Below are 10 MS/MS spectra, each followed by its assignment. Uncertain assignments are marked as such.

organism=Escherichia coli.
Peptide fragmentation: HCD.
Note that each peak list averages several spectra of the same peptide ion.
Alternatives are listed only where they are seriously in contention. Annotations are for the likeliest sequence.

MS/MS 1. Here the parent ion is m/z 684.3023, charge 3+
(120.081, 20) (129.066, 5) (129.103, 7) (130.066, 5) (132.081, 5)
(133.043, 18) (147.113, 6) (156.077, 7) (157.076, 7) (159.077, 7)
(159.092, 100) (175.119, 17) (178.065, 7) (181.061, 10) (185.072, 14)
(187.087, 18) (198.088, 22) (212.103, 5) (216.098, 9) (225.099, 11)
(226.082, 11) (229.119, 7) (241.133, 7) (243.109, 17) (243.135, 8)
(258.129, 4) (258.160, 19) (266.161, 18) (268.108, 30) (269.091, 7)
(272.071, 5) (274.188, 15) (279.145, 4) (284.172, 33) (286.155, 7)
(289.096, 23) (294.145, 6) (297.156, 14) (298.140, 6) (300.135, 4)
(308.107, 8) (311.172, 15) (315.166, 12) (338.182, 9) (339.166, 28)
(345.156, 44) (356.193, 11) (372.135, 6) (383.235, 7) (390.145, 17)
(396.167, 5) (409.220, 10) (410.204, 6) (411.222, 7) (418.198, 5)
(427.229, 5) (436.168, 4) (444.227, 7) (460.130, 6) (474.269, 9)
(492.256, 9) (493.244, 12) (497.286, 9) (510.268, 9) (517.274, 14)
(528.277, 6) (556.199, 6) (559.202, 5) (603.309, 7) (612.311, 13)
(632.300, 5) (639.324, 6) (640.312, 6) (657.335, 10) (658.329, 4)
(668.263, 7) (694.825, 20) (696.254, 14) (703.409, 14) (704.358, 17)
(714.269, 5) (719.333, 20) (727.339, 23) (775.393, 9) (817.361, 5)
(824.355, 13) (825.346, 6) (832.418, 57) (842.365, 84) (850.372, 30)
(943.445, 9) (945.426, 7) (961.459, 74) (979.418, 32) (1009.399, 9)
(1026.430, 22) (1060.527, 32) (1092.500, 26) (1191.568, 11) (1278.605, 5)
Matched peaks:
120.081 → Imm-F
129.103 → y1-H2O
147.113 → y1
159.092 → Imm-W
225.099 → b2-H2O
226.082 → b2-NH3
243.109 → b2
266.161 → y2-H2O
284.172 → y2
338.182 → b3-H2O
339.166 → b3-NH3
356.193 → b3
409.220 → b4-H2O
410.204 → b4-NH3
427.229 → b4
460.130 → internal DDDN
497.286 → y4
510.268 → b5-H2O
528.277 → b5
612.311 → y5
657.335 → b6-H2O
658.329 → b6-H2O+i
727.339 → y6
824.355 → y7-H2O
825.346 → y7-NH3
842.365 → y7
Potential peptides:
1) QNLATFC[Oxidation]QTWDDDNVHK - 0.99
Formula: C87H127N25O31S; Calculated monoisotopic mass: 2049.8851 Da; Cleavages seen: 10 of 16

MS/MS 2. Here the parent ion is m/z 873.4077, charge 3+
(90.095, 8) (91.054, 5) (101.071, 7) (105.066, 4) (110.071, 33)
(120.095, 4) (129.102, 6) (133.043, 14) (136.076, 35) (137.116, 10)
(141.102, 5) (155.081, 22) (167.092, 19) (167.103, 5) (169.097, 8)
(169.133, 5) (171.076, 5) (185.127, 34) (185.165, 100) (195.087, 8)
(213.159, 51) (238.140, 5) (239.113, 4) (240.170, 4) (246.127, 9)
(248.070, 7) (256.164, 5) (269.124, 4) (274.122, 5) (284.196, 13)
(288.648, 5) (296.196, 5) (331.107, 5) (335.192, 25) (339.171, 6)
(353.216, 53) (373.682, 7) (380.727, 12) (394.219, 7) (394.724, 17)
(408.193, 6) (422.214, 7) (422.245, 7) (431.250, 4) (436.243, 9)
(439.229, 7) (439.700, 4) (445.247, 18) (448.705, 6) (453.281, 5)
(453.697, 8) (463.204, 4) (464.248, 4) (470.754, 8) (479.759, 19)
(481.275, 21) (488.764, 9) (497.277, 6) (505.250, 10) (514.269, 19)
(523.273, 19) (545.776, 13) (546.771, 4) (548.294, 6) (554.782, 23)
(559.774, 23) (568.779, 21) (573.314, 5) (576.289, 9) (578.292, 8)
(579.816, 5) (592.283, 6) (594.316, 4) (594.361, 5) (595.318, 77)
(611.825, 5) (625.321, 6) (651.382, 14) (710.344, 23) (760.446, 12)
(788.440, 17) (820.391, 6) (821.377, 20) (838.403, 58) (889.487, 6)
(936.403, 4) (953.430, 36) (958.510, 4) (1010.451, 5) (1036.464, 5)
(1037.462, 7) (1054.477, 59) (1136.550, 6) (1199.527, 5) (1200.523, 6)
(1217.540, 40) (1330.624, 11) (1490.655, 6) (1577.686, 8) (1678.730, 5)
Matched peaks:
101.071 → Imm-Q
110.071 → Imm-H
133.043 → Imm-C(cam)
136.076 → Imm-Y
185.165 → a2
213.159 → b2
284.196 → b3
488.764 → b10-H2O^2
625.321 → y5-NH3
1036.464 → y17-H2O^2
1037.462 → b19-NH3^2
Potential peptides:
1) LVAMGGIGH[Carbamidomethyl]TSC[Carbamidomethyl]LYTDQDNQPAR[Carbamidomethyl] - 0.25
2) LVAM[Carbamidomethyl]GGIGHTSC[Carbamidomethyl]LYTDQDNQPAR[Carbamidomethyl] - 0.20
3) LVAMGGIGHTSC[Carbamidomethyl]LYTDQD[Carbamidomethyl]NQPAR[Carbamidomethyl] - 0.05
The peaks do not settle the modification site.

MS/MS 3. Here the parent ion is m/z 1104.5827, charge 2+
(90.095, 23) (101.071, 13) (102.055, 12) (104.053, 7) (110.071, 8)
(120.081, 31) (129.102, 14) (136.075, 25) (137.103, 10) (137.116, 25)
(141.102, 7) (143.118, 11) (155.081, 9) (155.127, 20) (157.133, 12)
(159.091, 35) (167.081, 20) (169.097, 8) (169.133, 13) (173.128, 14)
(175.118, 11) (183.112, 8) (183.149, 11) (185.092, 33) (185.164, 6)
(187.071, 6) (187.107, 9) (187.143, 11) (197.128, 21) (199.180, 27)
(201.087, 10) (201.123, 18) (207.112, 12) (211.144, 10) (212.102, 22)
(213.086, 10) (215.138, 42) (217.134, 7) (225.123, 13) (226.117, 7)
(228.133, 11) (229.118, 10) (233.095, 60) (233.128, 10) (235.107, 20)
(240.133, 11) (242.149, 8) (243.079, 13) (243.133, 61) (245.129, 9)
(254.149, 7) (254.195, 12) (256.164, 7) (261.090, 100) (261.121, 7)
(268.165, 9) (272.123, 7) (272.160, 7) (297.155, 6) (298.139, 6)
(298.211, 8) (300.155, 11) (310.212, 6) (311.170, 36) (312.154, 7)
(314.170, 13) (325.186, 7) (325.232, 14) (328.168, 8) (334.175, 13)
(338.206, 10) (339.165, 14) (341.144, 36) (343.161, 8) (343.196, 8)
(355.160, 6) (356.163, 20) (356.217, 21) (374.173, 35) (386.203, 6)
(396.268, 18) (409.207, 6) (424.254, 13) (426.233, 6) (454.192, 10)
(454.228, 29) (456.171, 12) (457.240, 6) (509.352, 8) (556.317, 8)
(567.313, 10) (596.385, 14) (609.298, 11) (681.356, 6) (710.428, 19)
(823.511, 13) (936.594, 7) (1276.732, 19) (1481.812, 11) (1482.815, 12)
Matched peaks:
102.055 → a1
104.053 → Imm-M
129.102 → y1
211.144 → y2-NH3
233.095 → a2
243.079 → b2-H2O
261.090 → b2
356.163 → b3-H2O
374.173 → b3
Potential peptides:
1) EMLIADGIDPNELLNSLAAVK[Dehydrated] - 0.60

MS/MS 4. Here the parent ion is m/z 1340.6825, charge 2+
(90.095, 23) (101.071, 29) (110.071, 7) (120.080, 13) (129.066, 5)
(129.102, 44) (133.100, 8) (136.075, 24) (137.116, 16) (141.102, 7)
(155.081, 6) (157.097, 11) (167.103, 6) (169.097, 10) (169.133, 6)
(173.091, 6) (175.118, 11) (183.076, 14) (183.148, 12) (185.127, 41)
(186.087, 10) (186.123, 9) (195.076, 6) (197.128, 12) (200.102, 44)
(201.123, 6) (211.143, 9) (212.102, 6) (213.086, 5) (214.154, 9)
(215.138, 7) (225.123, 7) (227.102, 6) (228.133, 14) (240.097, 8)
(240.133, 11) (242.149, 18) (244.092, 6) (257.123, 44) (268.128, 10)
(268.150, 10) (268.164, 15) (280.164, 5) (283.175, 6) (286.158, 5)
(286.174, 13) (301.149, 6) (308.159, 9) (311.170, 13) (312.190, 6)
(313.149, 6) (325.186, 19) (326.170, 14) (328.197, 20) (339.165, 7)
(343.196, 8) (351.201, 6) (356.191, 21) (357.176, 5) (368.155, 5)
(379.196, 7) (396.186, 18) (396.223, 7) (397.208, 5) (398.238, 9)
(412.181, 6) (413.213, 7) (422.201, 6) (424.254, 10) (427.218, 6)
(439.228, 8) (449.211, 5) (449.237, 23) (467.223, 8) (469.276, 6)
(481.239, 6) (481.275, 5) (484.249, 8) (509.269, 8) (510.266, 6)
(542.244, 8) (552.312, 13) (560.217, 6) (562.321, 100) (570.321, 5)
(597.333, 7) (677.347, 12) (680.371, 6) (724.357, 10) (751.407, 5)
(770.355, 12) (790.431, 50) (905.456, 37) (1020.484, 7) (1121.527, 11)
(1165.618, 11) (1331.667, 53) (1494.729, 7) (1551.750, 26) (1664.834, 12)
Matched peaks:
101.071 → Imm-Q
136.075 → Imm-Y
183.076 → b2-NH3
200.102 → b2
240.097 → b3-NH3
257.123 → b3
328.197 → a4
339.165 → b4-NH3
356.191 → b4
467.223 → b5-NH3
484.249 → b5
597.333 → b6
724.357 → b7-NH3
1331.667 → prec-H2O^2
Potential peptides:
1) AQGVQLT[Carbamyl]AK[Carbamyl]LGYPITDDLDIYTR[Carbamyl] - 0.60

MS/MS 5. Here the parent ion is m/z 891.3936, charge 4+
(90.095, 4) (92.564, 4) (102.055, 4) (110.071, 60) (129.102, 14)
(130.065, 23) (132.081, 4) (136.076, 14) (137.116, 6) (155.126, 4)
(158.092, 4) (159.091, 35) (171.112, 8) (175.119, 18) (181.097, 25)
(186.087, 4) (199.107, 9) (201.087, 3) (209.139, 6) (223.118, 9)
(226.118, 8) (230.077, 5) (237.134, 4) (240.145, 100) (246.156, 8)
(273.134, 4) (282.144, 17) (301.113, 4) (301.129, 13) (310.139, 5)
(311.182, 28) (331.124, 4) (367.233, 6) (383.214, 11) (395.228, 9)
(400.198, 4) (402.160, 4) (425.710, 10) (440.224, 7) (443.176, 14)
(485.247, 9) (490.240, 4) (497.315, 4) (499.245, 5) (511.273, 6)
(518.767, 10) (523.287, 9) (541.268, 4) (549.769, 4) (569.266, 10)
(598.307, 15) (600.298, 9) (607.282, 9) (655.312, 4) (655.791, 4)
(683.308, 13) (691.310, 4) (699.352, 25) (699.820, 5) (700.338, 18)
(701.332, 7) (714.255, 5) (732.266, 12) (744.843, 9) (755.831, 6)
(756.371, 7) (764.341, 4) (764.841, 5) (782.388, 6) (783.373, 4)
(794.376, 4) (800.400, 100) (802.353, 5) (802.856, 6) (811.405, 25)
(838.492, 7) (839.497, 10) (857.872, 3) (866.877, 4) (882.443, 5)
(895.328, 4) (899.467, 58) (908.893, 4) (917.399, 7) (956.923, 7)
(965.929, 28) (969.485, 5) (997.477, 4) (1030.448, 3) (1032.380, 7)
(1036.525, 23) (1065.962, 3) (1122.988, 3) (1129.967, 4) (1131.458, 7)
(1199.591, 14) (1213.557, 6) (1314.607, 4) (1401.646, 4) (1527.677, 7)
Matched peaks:
102.055 → Imm-E
110.071 → Imm-H
136.076 → Imm-Y
158.092 → y1-NH3
159.091 → Imm-W
171.112 → internal PT-CO
175.119 → y1
181.097 → internal PT-H2O
186.087 → internal NA
199.107 → internal PT
201.087 → internal AE
209.139 → internal HV-CO
230.077 → internal DN
237.134 → internal HV
246.156 → y2
273.134 → internal YH-CO
301.113 → internal DNA
301.129 → internal YH
331.124 → internal TDN
383.214 → y3
400.198 → internal YHV
402.160 → internal TDNA
443.176 → internal PTED
511.273 → y4
518.767 → y9^2
598.307 → y5
600.298 → y10^2
699.352 → y6
701.332 → y12^2
744.843 → y13^2
782.388 → y7-H2O
783.373 → y7-NH3
800.400 → y7
802.353 → y14^2
802.856 → y14^2+i
857.872 → y15-H2O^2
866.877 → y15^2
882.443 → y8-NH3
899.467 → y8
908.893 → y16-NH3^2
917.399 → y16^2
956.923 → y17-H2O^2
965.929 → y17^2
1030.448 → y18^2
1036.525 → y9
1065.962 → y19^2
1122.988 → y20^2
1199.591 → y10
1314.607 → y11
1401.646 → y12
Potential peptides:
1) RM[Carbamidomethyl]AEENKWTDNAEPTEDSSDYHVTTSQHAR - 0.40
2) RMAEENK[Carbamidomethyl]WTDNAEPTEDSSDYHVTTSQHAR - 0.30
3) [Carbamidomethyl]-RMAEENKWTDNAEPTEDSSDYHVTTSQHAR - 0.10
4) RMAEENKWTD[Carbamidomethyl]NAEPTEDSSDYHVTTSQHAR - 0.05
The peaks do not settle the modification site.

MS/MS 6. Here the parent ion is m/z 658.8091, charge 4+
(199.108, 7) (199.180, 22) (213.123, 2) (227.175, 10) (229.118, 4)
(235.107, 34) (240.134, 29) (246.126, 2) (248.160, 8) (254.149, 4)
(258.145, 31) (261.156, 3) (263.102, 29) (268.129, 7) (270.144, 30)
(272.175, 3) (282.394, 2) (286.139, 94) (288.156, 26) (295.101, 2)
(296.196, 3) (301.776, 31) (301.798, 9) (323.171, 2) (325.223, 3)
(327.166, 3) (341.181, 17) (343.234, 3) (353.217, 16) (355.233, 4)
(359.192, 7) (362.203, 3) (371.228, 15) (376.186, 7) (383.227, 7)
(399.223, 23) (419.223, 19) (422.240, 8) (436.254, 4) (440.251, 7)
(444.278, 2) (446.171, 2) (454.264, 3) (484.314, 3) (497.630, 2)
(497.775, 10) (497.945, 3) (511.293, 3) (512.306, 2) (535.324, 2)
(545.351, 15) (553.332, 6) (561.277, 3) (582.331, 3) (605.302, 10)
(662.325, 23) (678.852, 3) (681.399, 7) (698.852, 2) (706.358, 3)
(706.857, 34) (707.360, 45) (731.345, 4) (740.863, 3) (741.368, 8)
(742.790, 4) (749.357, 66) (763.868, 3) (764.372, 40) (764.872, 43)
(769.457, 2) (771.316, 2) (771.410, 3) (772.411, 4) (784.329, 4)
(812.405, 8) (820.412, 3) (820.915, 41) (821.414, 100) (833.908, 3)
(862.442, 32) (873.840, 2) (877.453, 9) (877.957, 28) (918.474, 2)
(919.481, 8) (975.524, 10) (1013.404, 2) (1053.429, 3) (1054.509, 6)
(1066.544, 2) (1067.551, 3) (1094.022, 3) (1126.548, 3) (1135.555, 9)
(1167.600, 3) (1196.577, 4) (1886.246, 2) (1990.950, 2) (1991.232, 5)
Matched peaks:
240.134 → b3-H2O
248.160 → y2
258.145 → b3
268.129 → internal PTS-H2O
270.144 → internal SIS-H2O
286.139 → internal PTS
288.156 → internal SIS
343.234 → a4
353.217 → b4-H2O
359.192 → internal ASIS
362.203 → y3
371.228 → b4
399.223 → internal SLPT
419.223 → y4
440.251 → b5-H2O
553.332 → b6-H2O
605.302 → y5
662.325 → y6
731.345 → y7-H2O
749.357 → y7
862.442 → y8
975.524 → y9
Potential peptides:
1) VASISLPTSCASAGT[Phospho]QCLISGWGNTK - 0.50
2) VASISLPTSCAS[Phospho]AGTQCLISGWGNTK - 0.25
3) VASISLPTS[Phospho]CASAGTQCLISGWGNTK - 0.10
The peaks do not settle the modification site.

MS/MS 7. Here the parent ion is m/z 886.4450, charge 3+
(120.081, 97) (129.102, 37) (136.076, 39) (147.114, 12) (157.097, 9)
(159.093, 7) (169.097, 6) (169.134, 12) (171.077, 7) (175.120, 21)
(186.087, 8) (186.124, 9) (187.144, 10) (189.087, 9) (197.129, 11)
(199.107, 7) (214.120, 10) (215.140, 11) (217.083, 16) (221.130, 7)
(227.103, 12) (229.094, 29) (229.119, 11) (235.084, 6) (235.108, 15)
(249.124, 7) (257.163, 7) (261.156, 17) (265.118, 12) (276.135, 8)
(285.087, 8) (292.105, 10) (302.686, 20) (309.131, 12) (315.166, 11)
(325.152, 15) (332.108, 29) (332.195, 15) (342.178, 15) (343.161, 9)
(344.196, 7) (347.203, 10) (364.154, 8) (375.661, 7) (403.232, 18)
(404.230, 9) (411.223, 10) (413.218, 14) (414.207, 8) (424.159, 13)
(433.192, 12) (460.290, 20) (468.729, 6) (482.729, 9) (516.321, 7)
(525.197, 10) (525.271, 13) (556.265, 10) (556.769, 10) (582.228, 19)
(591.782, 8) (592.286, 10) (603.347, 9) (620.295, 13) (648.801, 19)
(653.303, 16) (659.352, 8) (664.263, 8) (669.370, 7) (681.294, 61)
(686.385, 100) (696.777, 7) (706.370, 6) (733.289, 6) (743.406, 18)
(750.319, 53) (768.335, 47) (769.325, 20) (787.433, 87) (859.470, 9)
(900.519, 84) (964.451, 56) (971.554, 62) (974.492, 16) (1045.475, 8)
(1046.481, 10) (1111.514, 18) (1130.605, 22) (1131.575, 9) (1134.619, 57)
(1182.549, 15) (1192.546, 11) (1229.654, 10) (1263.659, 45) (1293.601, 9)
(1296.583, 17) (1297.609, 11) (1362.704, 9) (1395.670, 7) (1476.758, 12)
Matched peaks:
120.081 → Imm-F
129.102 → internal GV-CO
136.076 → Imm-Y
157.097 → internal GV
169.134 → internal PV-CO
175.120 → y1
186.087 → internal AGG
187.144 → internal IT-CO
189.087 → internal DT-CO
197.129 → internal PV
199.107 → internal TP
214.120 → internal GGV
215.140 → internal IT
217.083 → internal DT
227.103 → internal PE
229.119 → internal VE
235.084 → b2-NH3
235.108 → internal YA
276.135 → internal FAG
343.161 → internal GGVE
344.196 → internal PVF
347.203 → y3
364.154 → internal EYA
375.661 → b7-NH3^2
411.223 → internal PEIA
460.290 → y4
525.197 → b5
669.370 → y6-NH3
686.385 → y6
750.319 → b7-NH3
787.433 → y7
900.519 → y8
971.554 → y9
1134.619 → y10
1263.659 → y11
1476.758 → y14
Potential peptides:
1) NHDTGVS[Propionyl]PVFAGGVEYAITPEIATR - 0.99
Formula: C118H181N31O39; Calculated monoisotopic mass: 2656.3133 Da; Cleavages seen: 11 of 24

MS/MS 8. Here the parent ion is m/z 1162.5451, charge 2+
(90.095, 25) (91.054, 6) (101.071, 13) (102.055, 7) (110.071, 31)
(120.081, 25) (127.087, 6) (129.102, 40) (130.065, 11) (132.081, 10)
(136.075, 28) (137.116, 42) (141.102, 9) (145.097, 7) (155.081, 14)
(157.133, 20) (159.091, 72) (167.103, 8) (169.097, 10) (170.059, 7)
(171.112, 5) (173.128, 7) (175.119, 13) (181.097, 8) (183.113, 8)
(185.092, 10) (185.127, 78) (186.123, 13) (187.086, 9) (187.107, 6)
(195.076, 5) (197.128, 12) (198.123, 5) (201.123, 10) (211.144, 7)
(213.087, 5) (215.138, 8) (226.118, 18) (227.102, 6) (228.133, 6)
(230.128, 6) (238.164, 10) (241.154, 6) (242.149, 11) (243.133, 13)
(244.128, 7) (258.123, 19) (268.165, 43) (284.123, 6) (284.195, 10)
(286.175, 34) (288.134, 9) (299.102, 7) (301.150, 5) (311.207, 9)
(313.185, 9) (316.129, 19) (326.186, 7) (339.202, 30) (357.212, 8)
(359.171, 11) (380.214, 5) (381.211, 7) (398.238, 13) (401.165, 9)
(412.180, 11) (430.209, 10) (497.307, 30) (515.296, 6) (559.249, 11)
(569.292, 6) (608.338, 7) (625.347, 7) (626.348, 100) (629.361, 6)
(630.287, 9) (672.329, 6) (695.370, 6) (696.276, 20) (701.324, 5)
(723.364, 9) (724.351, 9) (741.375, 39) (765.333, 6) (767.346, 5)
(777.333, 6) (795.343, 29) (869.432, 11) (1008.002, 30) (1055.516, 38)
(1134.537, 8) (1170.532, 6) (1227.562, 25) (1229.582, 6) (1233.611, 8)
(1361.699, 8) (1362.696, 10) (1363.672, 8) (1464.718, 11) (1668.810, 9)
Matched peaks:
102.055 → Imm-E
120.081 → Imm-F
157.133 → a2
159.091 → Imm-W
175.119 → y1
185.127 → b2
226.118 → internal ATA-H2O
244.128 → internal ATA
268.165 → b3-H2O
286.175 → b3
313.185 → internal VNV
339.202 → b4-H2O
357.212 → b4
359.171 → internal TAW
430.209 → internal ATAW
672.329 → b6
Potential peptides:
1) LATAWEGFTK[Deamidated]GDWQ[Deamidated]N[Deamidated]EVNVR - 0.40
2) LATAWEGFTK[Deamidated]GDWQN[Deamidated]EVN[Deamidated]VR - 0.15
3) LATAWEGFTK[Deamidated]GDWQN[Deamidated]EVNVR[Deamidated] - 0.10
4) LATAWEGFTK[Deamidated]GDWQ[Deamidated]NEVN[Deamidated]VR - 0.10
The peaks do not settle the modification site.

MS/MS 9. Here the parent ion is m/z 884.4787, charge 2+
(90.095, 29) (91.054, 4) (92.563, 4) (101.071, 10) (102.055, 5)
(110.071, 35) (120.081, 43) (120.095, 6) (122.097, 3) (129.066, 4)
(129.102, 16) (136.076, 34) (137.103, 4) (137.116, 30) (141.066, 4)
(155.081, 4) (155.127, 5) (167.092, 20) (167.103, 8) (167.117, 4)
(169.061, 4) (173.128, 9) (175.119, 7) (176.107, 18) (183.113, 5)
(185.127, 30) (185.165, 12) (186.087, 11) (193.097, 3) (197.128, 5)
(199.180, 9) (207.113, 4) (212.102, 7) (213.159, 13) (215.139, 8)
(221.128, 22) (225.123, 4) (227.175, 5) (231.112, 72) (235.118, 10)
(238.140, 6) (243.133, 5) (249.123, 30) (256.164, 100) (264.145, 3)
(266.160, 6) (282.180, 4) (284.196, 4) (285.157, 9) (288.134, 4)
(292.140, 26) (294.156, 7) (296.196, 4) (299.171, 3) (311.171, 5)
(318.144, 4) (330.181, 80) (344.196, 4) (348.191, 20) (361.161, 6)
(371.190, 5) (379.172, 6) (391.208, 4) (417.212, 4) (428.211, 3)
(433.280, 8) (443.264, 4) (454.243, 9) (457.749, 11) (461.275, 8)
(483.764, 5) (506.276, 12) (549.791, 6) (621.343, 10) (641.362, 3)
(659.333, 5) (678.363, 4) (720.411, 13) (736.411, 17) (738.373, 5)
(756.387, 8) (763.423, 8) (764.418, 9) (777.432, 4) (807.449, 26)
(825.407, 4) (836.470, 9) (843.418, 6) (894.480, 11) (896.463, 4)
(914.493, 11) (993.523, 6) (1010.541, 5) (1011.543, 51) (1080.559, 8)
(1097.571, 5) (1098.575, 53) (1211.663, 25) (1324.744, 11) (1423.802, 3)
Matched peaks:
110.071 → Imm-H
120.081 → Imm-F
221.128 → a2
231.112 → b2-H2O
249.123 → b2
330.181 → b3-H2O
348.191 → b3
361.161 → internal SPH[Carbamidomethyl]-H2O
379.172 → internal SPH[Carbamidomethyl]
391.208 → internal PH[Carbamidomethyl]V
433.280 → a4
443.264 → b4-H2O
461.275 → b4
993.523 → y7-NH3
1010.541 → y7
Potential peptides:
1) FTVLISPH[Carbamidomethyl]VNK[Carbamidomethyl]DAR[Carbamidomethyl] - 0.65
2) FTVLISPH[Carbamidomethyl]VNKD[Carbamidomethyl]AR[Carbamidomethyl] - 0.10
3) FTVLISPHVNK[Carbamidomethyl]D[Carbamidomethyl]AR[Carbamidomethyl] - 0.10
The peaks do not settle the modification site.

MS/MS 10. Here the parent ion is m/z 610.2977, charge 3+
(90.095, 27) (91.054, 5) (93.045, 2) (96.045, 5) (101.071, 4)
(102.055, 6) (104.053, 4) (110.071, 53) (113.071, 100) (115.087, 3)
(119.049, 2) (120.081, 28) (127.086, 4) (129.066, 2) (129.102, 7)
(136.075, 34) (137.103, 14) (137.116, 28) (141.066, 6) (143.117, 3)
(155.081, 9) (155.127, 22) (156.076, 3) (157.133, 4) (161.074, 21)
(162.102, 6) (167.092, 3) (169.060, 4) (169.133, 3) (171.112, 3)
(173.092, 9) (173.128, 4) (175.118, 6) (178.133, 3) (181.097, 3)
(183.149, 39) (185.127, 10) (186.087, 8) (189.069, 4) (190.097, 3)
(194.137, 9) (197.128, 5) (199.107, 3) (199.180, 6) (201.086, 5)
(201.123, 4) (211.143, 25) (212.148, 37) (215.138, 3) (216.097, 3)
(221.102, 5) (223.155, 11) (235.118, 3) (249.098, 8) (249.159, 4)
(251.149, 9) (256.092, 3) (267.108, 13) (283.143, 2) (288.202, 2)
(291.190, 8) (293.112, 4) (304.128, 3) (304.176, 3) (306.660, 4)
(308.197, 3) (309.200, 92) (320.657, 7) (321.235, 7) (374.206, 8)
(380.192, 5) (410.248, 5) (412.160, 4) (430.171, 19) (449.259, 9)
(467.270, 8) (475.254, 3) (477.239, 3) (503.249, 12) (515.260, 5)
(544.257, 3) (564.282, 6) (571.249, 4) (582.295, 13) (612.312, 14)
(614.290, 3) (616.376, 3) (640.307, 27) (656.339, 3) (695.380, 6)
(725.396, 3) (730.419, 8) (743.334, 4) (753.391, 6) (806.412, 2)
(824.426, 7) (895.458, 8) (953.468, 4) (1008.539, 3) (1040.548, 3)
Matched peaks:
102.055 → Imm-E
104.053 → Imm-M
110.071 → Imm-H
136.075 → Imm-Y
161.074 → a2
189.069 → b2
515.260 → y14^3
544.257 → b5-H2O
571.249 → b10^2
Potential peptides:
1) GMPLYEHIAELN[Deamidated]GTPGK[Deamidated] - 0.60
2) LAAEEQAQREAEEQAR - 0.15
The fragments do not clearly separate these candidates.